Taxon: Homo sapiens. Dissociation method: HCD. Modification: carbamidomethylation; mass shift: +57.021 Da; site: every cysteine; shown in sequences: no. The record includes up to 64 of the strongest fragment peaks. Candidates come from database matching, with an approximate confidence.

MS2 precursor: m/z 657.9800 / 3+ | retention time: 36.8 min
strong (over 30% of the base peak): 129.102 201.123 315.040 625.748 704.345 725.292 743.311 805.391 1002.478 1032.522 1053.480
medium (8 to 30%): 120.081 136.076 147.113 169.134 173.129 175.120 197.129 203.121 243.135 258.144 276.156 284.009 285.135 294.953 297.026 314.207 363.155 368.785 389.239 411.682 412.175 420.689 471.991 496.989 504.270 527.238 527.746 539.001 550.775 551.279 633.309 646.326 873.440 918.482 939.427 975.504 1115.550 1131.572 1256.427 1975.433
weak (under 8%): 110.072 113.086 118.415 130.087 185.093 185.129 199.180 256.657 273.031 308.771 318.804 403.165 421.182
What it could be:
- FHQDQSPVGGLTAEDIEK at M+1 (90%)
Elemental formula: C85H131N23O31
Theoretical neutral mass: 1969.9381 Da
Cleavages seen: 13 of 17
Protein: Atypical kinase COQ8A, mitochondrial (COQ8A, Q8NI60)
Position in protein: 163-180
Protein's organism: Homo sapiens
Neutral mass: 1970.918 Da (M+1 peak)
Residues the ladder does not order: F1-H2, Q3-S6
Identified fragments:
mz,ion
110.072,H immonium
120.081,F immonium
129.102,y1-H2O
130.087,y1-NH3
147.113,y1
169.134,int. PV-CO
185.093,int. SP
197.129,int. PV
243.135,int. IE
258.144,y2-H2O
276.156,y2
285.135,b2
363.155,b6-H2O(2+)
389.239,y3
411.682,b7-H2O(2+)
412.175,b7-NH3(2+)
420.689,b7(2+)
504.270,y4
527.238,b10(2+)
633.309,y5
704.345,y6
725.292,b6-H2O
743.311,b6
805.391,y7
918.482,y8
939.427,b8
975.504,y9
1032.522,y10
1053.480,b10
1131.572,y11